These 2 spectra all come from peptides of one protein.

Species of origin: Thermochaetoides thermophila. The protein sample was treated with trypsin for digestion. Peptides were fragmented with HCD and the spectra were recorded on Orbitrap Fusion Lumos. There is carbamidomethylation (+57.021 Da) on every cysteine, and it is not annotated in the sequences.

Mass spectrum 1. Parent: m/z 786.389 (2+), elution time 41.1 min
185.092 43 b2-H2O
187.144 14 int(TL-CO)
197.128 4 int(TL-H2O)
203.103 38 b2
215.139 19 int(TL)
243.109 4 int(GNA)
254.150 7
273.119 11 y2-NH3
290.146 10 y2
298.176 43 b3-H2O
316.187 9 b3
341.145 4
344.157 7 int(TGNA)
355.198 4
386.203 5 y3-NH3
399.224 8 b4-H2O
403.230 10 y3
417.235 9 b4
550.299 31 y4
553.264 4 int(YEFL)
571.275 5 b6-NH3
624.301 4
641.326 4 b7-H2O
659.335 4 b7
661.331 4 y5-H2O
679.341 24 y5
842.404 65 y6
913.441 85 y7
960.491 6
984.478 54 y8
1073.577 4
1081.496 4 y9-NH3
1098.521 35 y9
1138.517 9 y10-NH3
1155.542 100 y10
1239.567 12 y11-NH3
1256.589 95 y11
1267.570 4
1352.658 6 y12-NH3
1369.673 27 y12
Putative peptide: TTLTGNAAYEFLDR 99%

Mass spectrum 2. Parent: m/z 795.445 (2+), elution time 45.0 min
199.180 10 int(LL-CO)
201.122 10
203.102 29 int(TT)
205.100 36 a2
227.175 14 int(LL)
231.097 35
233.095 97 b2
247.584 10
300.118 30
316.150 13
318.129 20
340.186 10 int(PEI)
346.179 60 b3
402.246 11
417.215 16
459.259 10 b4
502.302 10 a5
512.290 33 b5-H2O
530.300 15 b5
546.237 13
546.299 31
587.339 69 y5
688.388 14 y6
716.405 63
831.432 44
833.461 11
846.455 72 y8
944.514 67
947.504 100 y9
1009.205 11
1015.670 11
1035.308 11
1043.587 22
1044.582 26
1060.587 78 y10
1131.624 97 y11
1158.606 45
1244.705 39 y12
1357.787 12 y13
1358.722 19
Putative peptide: TMLLALTGTTPEITK 99%
Further peaks fit a co-eluting peptide: TESIDVLDGLGSNIR (2+), giving b2 231.10, b3 318.13, y3 402.25, b5 546.24, y5 546.30, y7 716.41, y8 831.43, y9 944.51, y10 1043.59, y11 1158.61, y13 1358.72

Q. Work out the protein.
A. Mitochondrial ribosomal protein l7-like protein (CTHT_0062090, G0SE17, Chaetomium thermophilum).

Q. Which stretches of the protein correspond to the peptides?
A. TMLLALTGTTPEITK (218-232), TTLTGNAAYEFLDR (252-265).

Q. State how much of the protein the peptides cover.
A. Coverage by residue: 29 of 352 (8%).